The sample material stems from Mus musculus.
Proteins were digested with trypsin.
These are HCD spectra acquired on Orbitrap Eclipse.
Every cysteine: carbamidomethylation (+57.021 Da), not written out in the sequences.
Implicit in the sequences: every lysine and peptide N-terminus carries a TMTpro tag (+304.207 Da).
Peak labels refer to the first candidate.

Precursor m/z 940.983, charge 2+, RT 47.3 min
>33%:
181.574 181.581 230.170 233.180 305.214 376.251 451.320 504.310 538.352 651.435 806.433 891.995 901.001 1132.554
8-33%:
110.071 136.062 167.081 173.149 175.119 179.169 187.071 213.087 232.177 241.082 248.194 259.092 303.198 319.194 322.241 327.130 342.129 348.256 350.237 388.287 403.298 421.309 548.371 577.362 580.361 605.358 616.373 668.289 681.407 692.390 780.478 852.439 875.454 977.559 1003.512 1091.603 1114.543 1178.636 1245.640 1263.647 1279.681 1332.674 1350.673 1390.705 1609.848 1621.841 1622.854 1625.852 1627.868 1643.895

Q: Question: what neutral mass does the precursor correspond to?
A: The calculation (m/z − 1.00728) × 2 returns 1879.951 Da.

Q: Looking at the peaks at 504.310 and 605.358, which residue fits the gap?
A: The gap comes to 101.048. The residue that fits is threonine (T), residue mass 101.048.

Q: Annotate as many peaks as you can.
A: {"y1": 451.320, "intact tag": 305.214, "p-H3PO4++": 891.995, "y2": 538.352, "b1": 376.251, "b2": 504.310, "y3": 651.435, "b5": 806.433, "b8-H3PO4": 1132.554, "a1": 348.256, "b3": 605.358, "b9-H3PO4": 1245.640, "y6-H3PO4": 977.559, "b6-H3PO4": 875.454, "b4": 692.390, "y7-H3PO4": 1091.603, "y4": 780.478, "b7-H3PO4": 1003.512, "y8-H3PO4": 1178.636, "b10-H3PO4": 1332.674, "a3": 577.362, "y9-H3PO4": 1279.681}

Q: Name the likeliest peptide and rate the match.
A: AQTSNS[Phospho]QEISK (almost certain)

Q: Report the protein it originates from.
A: Sp110 nuclear body protein (Sp110, Q8BVK9), residues 317 to 327; it is shared, with other genes numbering 3.

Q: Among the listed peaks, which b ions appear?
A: b1, b2, b3, b4 and b5.

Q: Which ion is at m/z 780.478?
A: It is y4 at m/z 780.478: the last 4 residues (EISK), charge 1+.